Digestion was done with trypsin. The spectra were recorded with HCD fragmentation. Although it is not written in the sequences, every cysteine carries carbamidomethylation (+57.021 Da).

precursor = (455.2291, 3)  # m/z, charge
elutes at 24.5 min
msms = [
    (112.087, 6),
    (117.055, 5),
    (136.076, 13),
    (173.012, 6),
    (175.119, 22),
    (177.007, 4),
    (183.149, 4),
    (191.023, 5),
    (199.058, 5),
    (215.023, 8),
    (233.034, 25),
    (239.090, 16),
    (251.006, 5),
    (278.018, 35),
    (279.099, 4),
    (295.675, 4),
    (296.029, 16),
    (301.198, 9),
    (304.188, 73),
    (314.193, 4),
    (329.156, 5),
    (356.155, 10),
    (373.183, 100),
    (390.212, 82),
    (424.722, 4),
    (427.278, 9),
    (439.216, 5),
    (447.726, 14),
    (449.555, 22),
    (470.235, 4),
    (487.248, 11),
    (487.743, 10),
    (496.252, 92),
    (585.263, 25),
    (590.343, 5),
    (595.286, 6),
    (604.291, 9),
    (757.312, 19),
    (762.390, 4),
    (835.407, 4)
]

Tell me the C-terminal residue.
Arginine, symbol R.

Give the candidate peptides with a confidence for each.
1. RTDPN[Deamidated]GDYIRR, 99%

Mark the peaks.
112.087 immonium R-NH3
136.076 immonium Y
175.119 y1+
279.099 internal DY
295.675 y4-NH3++
304.188 y4++
314.193 y2-NH3+
356.155 b3-NH3+
373.183 b3+
390.212 y6++
427.278 y3-NH3+
439.216 y7-NH3++
447.726 y7++
449.555 p-NH3+++
470.235 b4+
487.248 y8-H2O++
487.743 y8-NH3++
496.252 y8++
585.263 b5+
590.343 y4-NH3+
595.286 b10++
604.291 y10++
757.312 b7+
762.390 y6-NH3+

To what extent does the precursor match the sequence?
The error is +1.1 ppm relative to the theoretical m/z of 455.2286.

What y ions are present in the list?
y1, y4, y6, y7, y8 and y10.

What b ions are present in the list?
b3, b4, b5, b7 and b10.

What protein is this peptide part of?
Cryptochrome-1 (CRY1, Q16526), residues 421 to 431.